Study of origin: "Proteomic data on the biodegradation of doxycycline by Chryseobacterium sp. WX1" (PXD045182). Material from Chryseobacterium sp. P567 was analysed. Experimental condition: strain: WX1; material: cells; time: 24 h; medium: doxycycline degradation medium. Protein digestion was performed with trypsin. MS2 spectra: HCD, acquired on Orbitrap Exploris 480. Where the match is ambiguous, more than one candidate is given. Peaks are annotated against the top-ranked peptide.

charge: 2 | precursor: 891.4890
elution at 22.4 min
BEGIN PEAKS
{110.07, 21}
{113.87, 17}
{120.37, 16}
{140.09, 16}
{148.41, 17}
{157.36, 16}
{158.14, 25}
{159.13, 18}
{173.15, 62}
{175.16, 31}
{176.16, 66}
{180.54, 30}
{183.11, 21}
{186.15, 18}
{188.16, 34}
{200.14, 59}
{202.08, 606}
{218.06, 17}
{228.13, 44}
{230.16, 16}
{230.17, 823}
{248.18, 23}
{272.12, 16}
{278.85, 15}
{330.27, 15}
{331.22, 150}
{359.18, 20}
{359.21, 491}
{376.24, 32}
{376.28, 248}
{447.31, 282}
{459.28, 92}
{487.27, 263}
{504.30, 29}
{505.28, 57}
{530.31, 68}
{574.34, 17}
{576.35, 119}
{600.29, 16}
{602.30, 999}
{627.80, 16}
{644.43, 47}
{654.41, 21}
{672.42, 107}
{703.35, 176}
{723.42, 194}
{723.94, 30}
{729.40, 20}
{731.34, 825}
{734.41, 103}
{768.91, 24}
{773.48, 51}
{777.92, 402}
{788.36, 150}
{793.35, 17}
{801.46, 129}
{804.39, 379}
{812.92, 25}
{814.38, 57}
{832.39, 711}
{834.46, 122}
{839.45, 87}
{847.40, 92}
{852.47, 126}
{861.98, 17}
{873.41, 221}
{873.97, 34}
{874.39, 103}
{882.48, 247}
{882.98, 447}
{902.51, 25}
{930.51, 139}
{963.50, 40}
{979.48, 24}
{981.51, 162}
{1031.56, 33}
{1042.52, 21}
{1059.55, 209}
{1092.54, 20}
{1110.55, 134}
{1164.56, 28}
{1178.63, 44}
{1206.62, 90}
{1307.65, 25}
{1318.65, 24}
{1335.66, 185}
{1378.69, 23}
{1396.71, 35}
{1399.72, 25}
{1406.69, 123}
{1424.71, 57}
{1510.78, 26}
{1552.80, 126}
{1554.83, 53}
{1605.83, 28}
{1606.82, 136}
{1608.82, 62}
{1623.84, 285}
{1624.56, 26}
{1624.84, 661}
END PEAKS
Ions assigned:
376.28 → y1 +K[+229.1629]
447.31 → y2 +A
576.35 → y3 +E
723.42 → y4 +F
852.47 → y5 +E
981.51 → y6 +E
1110.55 → y7 +E
734.41 → y8²⁺ +K[+229.1629]
1554.83 → y9 +S
777.92 → y9²⁺
834.46 → y10²⁺ +L
228.13 → b2 +NL
672.42 → b4 +SK[+229.1629]
801.46 → b5 +E
930.51 → b6 +E
1059.55 → b7 +E
1206.62 → b8 +F
1335.66 → b9 +E
1406.69 → b10 +A
963.50 → y6-H2O
1092.54 → y7-H2O
768.91 → y9-H2O²⁺
654.41 → b4-H2O
1042.52 → b7-NH3
1318.65 → b9-NH3
200.14 → a2
644.43 → a4
773.48 → a5
902.51 → a6
1031.56 → a7
1178.63 → a8
882.48 → parent-H2O²⁺
882.98 → parent-NH3²⁺
574.34 → int SK[+229.1629]E
230.17 → tag ion
Rank 1: NLSK[+229.1629]EEEFEAK[+229.1629] (0.99)
PTMs: a TMT 6/10/11-plex tag on K4 and a TMT 6/10/11-plex tag on K11; Calculated mass: 1780.9613 Da; Error: +1.2 ppm; Share of listed intensity explained: 38%; Neutral mass: 1780.963 Da; Order taken from the database: none